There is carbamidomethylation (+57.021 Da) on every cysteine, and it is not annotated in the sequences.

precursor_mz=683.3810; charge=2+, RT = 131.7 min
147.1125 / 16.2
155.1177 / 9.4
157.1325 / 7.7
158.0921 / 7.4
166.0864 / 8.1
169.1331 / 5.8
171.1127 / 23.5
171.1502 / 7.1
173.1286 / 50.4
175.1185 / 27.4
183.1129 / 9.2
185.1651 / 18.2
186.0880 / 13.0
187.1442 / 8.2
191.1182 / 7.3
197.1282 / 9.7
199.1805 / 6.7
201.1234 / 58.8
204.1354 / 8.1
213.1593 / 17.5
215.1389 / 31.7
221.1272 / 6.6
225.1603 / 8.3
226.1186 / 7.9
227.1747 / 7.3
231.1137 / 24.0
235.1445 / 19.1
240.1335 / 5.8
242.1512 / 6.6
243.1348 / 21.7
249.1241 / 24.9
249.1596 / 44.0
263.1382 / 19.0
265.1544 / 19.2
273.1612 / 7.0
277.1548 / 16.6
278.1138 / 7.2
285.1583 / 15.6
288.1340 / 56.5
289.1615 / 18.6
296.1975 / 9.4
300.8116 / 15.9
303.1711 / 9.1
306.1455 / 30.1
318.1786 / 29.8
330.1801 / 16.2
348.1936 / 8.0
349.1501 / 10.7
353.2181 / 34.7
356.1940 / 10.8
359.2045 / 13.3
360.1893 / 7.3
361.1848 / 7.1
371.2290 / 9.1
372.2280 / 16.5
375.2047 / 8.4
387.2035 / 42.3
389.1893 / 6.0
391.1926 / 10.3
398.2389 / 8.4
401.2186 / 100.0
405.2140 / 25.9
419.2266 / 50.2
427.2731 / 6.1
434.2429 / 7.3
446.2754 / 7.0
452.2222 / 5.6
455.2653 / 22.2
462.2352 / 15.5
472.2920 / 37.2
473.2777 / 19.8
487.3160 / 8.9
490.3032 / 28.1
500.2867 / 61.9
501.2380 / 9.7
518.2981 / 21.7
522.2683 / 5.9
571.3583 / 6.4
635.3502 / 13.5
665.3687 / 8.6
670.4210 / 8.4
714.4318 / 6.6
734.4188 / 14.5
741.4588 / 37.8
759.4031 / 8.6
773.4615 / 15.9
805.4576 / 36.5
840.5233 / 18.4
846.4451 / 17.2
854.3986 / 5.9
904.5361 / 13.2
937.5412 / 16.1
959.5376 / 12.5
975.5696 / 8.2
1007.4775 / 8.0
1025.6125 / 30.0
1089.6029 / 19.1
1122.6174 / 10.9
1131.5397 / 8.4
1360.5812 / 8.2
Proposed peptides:
  LYNAVAVLLSM(+15.99)R (90%)
Error: -0.8 ppm | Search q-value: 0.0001 | Source protein: Terpene cyclase/mutase family member (Lss, A6JKC8)
Peak labels:
  175.1185 y1
  522.2683 y4
  635.3502 y5
  734.4188 y6
  805.4576 y7
  904.5361 y8
  975.5696 y9
  1089.6029 y10
  277.1548 b2
  391.1926 b3
  462.2352 b4
  158.0921 y1-17
  571.3583 y5-64
  670.4210 y6-64
  359.2045 y6-17^2
  741.4588 y7-64
  840.5233 y8-64
  1025.6125 y10-64
  249.1596 a2

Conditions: Organism(s): Rattus norvegicus. Experimental condition: strain: Sprague-Dawley; material: liver; treatment: disulfiram; dose: 100 mg/kg body weight; medium: standard diet; time: 12 weeks. Enzyme: trypsin. Acquisition: HCD on Q Exactive.